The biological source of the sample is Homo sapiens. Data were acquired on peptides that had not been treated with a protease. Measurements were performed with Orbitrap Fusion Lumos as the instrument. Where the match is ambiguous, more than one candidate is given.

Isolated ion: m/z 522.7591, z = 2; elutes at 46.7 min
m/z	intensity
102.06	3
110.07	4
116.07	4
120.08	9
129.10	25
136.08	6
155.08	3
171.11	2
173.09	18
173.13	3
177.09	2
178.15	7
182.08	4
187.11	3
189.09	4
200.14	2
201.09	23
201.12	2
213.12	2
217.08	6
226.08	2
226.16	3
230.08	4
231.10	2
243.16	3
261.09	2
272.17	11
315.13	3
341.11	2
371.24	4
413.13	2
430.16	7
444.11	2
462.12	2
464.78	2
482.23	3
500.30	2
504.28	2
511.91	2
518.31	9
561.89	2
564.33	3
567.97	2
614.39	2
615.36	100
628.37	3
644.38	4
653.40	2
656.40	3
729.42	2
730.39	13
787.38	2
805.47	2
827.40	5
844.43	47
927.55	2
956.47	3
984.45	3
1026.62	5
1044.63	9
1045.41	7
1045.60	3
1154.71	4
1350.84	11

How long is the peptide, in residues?
The peptide has 9 residues.

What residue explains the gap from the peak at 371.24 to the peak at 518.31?
A gap of 147.07 fits phenylalanine (F), residue mass 147.07.

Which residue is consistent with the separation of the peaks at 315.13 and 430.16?
A difference of 115.03 is observed; it matches aspartate (D), residue mass 115.03.

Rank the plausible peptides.
1. AENDPFVRP | 0.99

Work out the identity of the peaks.
- imm E, 102.06
- y(1)+, 116.07
- imm F, 120.08
- a(2)+, 173.09
- b(2)+, 201.09
- int(ND), 230.08
- y(2)+, 272.17
- b(3)+, 315.13
- y(3)+, 371.24
- b(4)-NH3+, 413.13
- b(4)+, 430.16
- y(4)-H2O+, 500.30
- y(4)+, 518.31
- y(5)+, 615.36
- y(6)+, 730.39
- y(7)-NH3+, 827.40
- y(7)+, 844.43

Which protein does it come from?
Serine/threonine-protein kinase tousled-like 1 (TLK1, Q9UKI8), residues 377 to 385.

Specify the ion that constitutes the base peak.
The peak at m/z 615.36 is assigned to y(5)+, which represents the last 5 residues (PFVRP), charge 1+.